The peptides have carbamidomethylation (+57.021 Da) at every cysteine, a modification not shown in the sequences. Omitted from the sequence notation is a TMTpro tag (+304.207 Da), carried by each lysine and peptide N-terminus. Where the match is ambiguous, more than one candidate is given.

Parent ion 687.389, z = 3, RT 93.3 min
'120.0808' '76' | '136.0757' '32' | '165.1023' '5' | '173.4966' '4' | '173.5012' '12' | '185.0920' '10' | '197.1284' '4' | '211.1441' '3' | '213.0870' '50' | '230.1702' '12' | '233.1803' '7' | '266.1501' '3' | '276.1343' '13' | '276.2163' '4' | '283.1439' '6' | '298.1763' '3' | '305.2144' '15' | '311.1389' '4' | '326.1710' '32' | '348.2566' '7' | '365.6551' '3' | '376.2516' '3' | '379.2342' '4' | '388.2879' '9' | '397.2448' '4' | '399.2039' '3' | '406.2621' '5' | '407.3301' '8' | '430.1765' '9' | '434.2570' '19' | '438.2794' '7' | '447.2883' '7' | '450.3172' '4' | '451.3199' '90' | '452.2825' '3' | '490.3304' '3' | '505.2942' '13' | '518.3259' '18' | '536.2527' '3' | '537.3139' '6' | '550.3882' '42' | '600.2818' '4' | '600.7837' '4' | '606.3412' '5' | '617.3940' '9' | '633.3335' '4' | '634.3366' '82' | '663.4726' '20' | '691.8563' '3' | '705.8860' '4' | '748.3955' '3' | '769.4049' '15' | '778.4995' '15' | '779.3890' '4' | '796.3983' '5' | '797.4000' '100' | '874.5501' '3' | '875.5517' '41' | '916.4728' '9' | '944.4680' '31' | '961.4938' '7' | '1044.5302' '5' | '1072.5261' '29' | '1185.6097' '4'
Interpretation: EAEYFQLPDLVK
Match confidence: 99%
Mods: only the fixed ones | Molecular formula: C84[13C]14H152N16[15N]4O27 | Theoretical neutral mass: 2059.1487 Da | Matched intensity: 80% | Backbone bonds with an ion: 11 of 11 | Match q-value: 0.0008 | Protein: Potassium channel tetramerization domain containing 16 (Kctd16, A0ABK0M5I7) | Location: 109-120 | Taxon: Rattus norvegicus | Stretches of unproven order: none
Assignments:
451.3199	y1
550.3882	y2
663.4726	y3
778.4995	y4
875.5517	y5
438.2794	y5++
434.2570	b1
505.2942	b2
634.3366	b3
797.4000	b4
944.4680	b5
1072.5261	b6
1185.6097	b7
779.3890	b4-H2O
406.2621	a1
606.3412	a3
769.4049	a4
916.4728	a5
1044.5302	a6
185.0920	PD-CO internal
211.1441	LP internal
213.0870	PD internal
276.1343	FQ internal
283.1439	YF-CO internal
311.1389	YF internal
326.1710	LPD internal
120.0808	F immonium
136.0757	Y immonium
305.2144	whole tag

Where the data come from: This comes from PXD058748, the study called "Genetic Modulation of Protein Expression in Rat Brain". The sample under study is from Rattus norvegicus. Sample conditions: material: whole brain. Digestion enzyme: trypsin. Acquired on Orbitrap Fusion with HCD.